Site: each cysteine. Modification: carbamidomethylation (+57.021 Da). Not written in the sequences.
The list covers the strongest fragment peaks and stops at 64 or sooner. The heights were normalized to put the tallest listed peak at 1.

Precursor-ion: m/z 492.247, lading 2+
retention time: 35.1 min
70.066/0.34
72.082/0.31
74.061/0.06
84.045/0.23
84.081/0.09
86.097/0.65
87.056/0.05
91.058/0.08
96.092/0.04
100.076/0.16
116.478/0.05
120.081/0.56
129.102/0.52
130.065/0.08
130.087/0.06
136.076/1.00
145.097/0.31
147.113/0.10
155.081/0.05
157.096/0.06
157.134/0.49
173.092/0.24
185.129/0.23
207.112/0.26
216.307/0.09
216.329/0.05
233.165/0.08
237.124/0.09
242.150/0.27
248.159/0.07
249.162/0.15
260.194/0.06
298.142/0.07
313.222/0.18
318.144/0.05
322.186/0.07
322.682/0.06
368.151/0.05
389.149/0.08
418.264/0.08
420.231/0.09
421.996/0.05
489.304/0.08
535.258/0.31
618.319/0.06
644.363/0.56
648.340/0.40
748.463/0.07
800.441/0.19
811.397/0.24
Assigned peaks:
Imm-Y	136.076
Imm-L/I	86.097
y1-18	129.102
y5	648.340
y4	535.258
a2	145.097
b2	173.092
y6	811.397
y1	147.113
y3	420.231
Imm-K-17	84.081
int LDC	389.149
y2	260.194
y1-17	130.087
Imm-T	74.061
b3-18	318.144
b2-18	155.081
Putative peptide: ATYLDCIK - confident
Modified residues: only the fixed ones | Chemical formula: C43H70N10O14S | Theoretical neutral mass: 982.4794 Da | Backbone bonds with an ion: 6 of 7 | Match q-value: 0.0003 | Neutral mass: 982.479 Da

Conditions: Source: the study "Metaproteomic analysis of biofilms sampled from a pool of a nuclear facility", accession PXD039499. Biofilms were scraped from the walls of a nuclear facility storage pool at four locations. Each sample was analysed once by metaproteomics to identify taxa and compare the functions of the two main genera. The sample: organism: biofilm bacterial community (Sphingomonas, Caulobacter, Acidovorax); material: biofilm scraped from pool wall; setting: storage pool for radioactive materials in a nuclear facility. Protease used: trypsin. The peptides were measured on Q Exactive HF.